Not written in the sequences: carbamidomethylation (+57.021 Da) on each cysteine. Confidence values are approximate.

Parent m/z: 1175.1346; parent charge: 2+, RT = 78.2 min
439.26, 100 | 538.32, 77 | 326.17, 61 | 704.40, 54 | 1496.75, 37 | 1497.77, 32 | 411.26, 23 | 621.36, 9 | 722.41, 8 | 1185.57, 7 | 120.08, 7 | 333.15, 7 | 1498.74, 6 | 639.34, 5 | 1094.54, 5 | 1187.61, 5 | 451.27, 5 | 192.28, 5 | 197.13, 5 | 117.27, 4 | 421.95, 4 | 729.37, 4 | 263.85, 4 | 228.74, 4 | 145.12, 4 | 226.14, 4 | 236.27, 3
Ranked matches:
1. (+26.02)-LGEIVTTIPTIGFNVETVEYK, probability 0.40
Peak assignments: Imm-F 120.08, b2 197.13, b3 326.17, a4 411.26, b4 439.26, b5 538.32, b6-H2O 621.36, y5 639.34, b7-H2O 722.41, y10 1185.57, y13 1496.75

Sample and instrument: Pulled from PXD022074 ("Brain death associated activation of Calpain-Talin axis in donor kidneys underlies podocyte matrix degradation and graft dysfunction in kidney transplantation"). The sample was prepared from Homo sapiens. Conditions of this sample: run type: fraction series; material: kidney cortex biopsy, pooled; fraction: gel slice 21. Digest: trypsin. What were the spectra measured on? Q Exactive HF.